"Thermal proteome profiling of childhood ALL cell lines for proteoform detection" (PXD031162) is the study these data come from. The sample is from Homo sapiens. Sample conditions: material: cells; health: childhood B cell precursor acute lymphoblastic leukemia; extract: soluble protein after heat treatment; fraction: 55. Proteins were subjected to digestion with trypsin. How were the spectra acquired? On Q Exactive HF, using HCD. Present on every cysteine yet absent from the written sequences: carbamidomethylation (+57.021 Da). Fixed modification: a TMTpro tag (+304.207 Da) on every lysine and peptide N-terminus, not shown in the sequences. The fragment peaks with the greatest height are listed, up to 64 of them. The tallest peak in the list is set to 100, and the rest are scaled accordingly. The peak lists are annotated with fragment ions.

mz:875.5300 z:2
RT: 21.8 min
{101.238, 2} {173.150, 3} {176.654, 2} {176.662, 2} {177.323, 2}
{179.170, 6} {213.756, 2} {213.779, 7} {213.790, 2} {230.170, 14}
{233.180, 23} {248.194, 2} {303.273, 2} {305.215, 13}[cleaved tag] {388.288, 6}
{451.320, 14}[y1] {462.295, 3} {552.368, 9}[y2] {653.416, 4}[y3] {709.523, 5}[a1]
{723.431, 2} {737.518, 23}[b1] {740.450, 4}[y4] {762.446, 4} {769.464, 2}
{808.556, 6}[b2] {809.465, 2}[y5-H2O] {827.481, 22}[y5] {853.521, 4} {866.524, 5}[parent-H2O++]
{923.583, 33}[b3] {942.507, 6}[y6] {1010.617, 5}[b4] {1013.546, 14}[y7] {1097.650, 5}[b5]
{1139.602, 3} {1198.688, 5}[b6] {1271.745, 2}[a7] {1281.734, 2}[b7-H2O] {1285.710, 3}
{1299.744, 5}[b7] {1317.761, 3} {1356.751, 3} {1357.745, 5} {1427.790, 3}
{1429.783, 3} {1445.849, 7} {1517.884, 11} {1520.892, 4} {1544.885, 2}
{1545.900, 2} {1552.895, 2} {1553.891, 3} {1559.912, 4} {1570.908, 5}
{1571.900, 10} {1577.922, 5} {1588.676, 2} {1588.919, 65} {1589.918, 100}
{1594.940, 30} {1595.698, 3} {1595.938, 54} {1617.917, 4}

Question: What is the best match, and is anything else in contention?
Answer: KADSSTTK
Confidence: very high, 99%

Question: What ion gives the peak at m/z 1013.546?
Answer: You are looking at y7 at m/z 1013.546, which corresponds to the last 7 residues (ADSSTTK), charge 1+.